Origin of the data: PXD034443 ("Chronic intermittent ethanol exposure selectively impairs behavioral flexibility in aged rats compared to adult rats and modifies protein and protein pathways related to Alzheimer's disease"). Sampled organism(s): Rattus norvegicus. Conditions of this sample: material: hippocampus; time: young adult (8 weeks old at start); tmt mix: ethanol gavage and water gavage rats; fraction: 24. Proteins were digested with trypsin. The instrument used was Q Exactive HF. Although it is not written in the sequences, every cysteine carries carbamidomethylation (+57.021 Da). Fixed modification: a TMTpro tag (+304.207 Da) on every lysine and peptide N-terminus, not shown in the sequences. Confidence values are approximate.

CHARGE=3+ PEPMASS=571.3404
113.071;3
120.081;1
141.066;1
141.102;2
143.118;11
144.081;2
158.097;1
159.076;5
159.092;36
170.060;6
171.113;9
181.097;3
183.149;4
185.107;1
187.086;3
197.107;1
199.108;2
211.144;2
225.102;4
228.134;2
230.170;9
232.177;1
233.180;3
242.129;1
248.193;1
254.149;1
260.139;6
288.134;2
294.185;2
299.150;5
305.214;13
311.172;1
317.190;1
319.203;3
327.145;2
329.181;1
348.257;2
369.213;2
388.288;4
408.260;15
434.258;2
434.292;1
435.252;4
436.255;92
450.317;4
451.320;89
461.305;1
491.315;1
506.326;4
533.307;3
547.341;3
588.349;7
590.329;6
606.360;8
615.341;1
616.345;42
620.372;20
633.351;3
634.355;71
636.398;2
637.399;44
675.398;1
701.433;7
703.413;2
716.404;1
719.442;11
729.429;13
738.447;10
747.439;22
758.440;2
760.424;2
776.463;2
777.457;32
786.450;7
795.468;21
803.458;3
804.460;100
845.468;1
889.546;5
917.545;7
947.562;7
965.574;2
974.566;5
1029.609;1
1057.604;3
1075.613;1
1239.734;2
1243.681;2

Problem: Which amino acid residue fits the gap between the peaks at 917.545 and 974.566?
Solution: The distance between the peaks is 57.021, which fits the residue mass of glycine (G), 57.021.

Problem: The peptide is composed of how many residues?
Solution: Its length is 10 residues.

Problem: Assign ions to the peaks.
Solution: 451.32 -> y1 +K, 637.40 -> y2 +W, 319.20 -> y2++, 738.45 -> y3 +T, 795.47 -> y4 +G, 965.57 -> y6 +GL, 436.26 -> b1 +M, 533.31 -> b2 +P, 634.36 -> b3 +T, 747.44 -> b4 +L, 804.46 -> b5 +G, 917.55 -> b6 +L, 974.57 -> b7 +G, 1075.61 -> b8 +T, 434.29 -> y1-NH3, 620.37 -> y2-NH3, 777.46 -> y4-H2O, 947.56 -> y6-H2O, 616.35 -> b3-H2O, 729.43 -> b4-H2O, 786.45 -> b5-H2O, 1057.60 -> b8-H2O, 1243.68 -> b9-H2O, 408.26 -> a1, 606.36 -> a3, 719.44 -> a4, 776.46 -> a5, 889.55 -> a6, 141.07 -> int(GT-H2O), 143.12 -> int(LG-CO), 159.08 -> int(GT), 171.11 -> int(LG), 181.10 -> int(PT-H2O), 199.11 -> int(PT), 228.13 -> int(GLG), 260.14 -> int(TW-CO), 288.13 -> int(TW), 329.18 -> int(GLGT), 369.21 -> int(PTLG), 159.09 -> imm. W, 305.21 -> whole tag

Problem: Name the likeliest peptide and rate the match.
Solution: MPTLGLGTWK (confidence 99%)

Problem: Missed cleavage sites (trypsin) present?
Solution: None.

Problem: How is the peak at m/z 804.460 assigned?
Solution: The identity of the m/z 804.460 peak is b5: the first 5 residues (MPTLG), charge 1+.

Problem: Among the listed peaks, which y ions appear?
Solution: y1, y2, y3, y4 and y6.